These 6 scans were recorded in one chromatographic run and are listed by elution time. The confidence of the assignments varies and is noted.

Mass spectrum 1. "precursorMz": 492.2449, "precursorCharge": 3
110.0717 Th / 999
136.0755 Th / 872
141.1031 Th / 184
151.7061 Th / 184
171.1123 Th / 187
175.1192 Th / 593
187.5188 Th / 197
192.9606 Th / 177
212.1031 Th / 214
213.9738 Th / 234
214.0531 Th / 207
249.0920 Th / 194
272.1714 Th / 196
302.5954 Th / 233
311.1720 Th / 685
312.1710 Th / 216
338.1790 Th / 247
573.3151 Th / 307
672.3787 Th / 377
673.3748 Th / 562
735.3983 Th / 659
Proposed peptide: unknown
Neutral mass: 1473.713 Da

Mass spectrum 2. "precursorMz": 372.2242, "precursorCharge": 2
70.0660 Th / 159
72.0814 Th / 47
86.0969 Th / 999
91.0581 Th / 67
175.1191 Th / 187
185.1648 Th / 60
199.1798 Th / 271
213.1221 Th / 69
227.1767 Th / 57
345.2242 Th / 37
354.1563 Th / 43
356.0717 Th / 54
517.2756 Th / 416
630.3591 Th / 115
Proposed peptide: LIDGVAR
ID confidence: 0.75
Competing matches: anything else - 0.25
Neutral mass: 742.434 Da
Fragment annotation:
- 175.1191: y1 +R
- 345.2242: y3 +VA
- 517.2756: y5 +DG
- 630.3591: y6 +I
- 227.1767: b2 +LI
- 199.1798: a2
- 72.0814: Imm-V
- 86.0969: Imm-L/I

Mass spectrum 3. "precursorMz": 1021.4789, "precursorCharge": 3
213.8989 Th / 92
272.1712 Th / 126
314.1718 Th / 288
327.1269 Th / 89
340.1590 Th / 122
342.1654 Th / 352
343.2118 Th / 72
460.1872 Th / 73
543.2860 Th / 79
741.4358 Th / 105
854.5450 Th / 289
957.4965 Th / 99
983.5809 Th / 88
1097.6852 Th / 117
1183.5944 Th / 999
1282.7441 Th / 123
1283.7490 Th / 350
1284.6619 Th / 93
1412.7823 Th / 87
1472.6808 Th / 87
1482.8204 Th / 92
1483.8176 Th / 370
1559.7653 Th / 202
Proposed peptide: no reliable match
Neutral mass: 3061.415 Da

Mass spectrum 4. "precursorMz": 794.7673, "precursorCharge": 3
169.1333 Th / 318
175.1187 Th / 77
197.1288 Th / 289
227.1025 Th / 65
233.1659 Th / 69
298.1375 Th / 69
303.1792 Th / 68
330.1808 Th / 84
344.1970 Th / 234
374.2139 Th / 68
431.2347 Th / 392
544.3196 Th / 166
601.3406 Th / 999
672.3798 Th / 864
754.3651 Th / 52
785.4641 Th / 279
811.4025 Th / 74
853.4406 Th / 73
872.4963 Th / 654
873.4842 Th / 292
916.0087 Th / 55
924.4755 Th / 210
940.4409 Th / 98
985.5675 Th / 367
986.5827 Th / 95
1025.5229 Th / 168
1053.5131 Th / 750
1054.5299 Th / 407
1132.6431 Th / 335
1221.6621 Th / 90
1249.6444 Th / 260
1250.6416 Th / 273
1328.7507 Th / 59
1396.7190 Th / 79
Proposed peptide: none found
Neutral mass: 2381.280 Da
Seems to contain ions of: IPREEEVAEPVFISIAGLGAQR, charge 3, m/z 794.43; its peaks: y1 175.1187, y2 303.1792, y3 374.2139, y4 431.2347, y5 544.3196, y6 601.3406, y7 672.3798, y8 785.4641, b7 853.4406, y9 872.4963, b8 924.4755, y11 1132.6431, b11 1249.6444, b12 1396.7190

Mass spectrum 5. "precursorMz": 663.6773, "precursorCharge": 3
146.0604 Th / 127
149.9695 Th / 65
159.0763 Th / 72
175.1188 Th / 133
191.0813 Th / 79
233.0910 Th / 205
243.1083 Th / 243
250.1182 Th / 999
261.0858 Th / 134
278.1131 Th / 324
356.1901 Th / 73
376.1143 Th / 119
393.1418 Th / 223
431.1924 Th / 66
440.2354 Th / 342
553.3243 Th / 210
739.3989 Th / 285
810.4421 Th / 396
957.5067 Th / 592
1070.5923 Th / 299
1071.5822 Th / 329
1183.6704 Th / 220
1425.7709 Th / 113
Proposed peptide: not identified
Neutral mass: 1988.010 Da
Seems to contain ions of: NYDAVGGQLLFAWLHQR, charge 3, m/z 663.34; its peaks: y1 175.1188, b2 278.1131, b3 393.1418, y3 440.2354, y4 553.3243, y5 739.3989, y6 810.4421, y7 957.5067, y8 1070.5923, y9 1183.6704, y12 1425.7709

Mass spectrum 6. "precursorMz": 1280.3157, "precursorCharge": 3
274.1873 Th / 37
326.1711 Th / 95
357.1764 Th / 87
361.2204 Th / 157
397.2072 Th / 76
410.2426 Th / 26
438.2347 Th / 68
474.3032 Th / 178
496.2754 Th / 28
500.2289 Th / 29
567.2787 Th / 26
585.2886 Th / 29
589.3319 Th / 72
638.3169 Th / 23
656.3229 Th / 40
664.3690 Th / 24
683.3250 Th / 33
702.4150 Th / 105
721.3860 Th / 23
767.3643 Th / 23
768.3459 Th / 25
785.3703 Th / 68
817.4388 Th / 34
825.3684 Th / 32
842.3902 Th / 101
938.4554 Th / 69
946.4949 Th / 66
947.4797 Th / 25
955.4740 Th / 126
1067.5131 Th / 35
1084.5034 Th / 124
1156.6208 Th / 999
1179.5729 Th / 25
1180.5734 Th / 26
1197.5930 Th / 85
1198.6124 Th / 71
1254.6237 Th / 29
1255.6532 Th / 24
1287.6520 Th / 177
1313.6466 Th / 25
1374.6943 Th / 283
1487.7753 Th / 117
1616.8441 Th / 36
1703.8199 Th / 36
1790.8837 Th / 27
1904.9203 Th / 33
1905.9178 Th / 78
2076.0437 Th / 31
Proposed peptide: not identified
Neutral mass: 3837.925 Da

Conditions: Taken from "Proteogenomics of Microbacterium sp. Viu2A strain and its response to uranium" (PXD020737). Source species: Microbacterium sp. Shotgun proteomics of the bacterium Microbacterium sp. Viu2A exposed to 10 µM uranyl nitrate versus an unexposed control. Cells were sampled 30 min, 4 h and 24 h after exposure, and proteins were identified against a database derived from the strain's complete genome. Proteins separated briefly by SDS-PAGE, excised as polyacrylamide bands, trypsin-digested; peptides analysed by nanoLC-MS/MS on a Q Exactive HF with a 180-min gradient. Sample conditions: strain: Viu2A. Enzyme: trypsin. The data come from Q Exactive HF.